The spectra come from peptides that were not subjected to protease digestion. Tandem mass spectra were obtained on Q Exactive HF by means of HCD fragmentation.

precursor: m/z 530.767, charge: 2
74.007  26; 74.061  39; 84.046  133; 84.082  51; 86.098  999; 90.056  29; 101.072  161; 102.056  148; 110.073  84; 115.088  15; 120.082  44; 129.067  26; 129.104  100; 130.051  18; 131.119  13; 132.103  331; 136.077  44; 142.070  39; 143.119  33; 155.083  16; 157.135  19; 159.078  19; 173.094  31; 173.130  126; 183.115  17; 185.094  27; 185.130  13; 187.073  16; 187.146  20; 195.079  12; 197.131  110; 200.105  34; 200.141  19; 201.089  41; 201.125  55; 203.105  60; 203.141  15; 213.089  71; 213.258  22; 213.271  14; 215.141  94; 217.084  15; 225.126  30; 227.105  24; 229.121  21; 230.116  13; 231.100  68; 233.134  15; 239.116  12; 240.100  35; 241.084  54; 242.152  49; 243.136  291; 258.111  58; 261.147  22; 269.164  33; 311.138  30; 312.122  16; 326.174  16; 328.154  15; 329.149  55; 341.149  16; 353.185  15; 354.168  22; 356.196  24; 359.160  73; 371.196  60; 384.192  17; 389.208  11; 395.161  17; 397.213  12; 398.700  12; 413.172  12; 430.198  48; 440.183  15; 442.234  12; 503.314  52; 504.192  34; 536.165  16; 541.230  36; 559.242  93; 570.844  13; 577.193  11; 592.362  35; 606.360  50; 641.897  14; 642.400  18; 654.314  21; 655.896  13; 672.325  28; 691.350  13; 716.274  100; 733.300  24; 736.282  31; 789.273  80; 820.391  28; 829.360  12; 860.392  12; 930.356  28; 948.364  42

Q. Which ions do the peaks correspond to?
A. 132.10: y1, 261.15: y2, 389.21: y3, 231.10: b2, 359.16: b3, 430.20: b4, 559.24: b5, 672.33: b6, 243.14: y2-H2O, 371.20: y3-H2O, 213.09: b2-H2O, 341.15: b3-H2O, 413.17: b4-NH3, 541.23: b5-H2O, 654.31: b6-H2O, 74.06: a1, 203.11: a2, 173.09: internal AE-CO, 200.11: internal QA, 201.09: internal AE, 230.12: internal EQ-CO, 240.10: internal EQ-H2O, 242.15: internal IQ, 258.11: internal EQ, 311.14: internal EQA-H2O, 329.15: internal EQA, 442.23: internal QAEI, 84.05: imm. E-H2O, 86.10: imm. L/I, 101.07: imm. Q, 102.06: imm. E

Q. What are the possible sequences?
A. TEQAEIQEL
Match probability: 0.99
Next best: none

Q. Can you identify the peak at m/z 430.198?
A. mz=430.198; ion=b4; description=the first 4 residues (TEQA), charge 1+

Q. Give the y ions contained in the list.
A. y1, y2 and y3.

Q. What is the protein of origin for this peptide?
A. Centromere protein F (CENPF, P49454), residues 922 to 930.